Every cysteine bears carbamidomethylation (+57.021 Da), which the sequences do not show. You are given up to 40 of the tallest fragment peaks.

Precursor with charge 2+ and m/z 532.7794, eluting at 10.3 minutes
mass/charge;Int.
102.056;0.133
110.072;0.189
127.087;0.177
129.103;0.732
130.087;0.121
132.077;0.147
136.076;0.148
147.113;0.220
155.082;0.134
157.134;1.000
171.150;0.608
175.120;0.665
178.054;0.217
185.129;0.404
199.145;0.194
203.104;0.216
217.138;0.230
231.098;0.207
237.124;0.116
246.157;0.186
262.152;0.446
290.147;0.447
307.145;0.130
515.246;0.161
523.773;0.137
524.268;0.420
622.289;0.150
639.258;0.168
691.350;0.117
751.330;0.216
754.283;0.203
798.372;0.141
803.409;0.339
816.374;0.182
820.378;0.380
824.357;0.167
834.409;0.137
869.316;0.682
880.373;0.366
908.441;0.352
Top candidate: RYLSPGESR (probable)
Matched intensity: 23%
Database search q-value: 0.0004
From protein: Supervillin (Svil, Q8K4L3)
Residues: 600-608
Taxon: Mus musculus
Measured neutral mass: 1063.544 Da
Order taken from the database: Y2-E7
Peak annotations:
102.06 immonium E
136.08 immonium Y
175.12 y1
262.15 y2
523.77 parent-H2O++
524.27 parent-NH3++
803.41 b7
908.44 y8

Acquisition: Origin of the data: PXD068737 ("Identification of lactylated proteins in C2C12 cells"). The sample under study is from Mus musculus. Experimental condition: strain: C2C12; material: cells; treatment: lactate; dose: 50 mM; extract: anti-lactyl-lysine immunoprecipitation. Digestion was done with trypsin. Peptides were fragmented with HCD and the spectra were recorded on Orbitrap Exploris 480.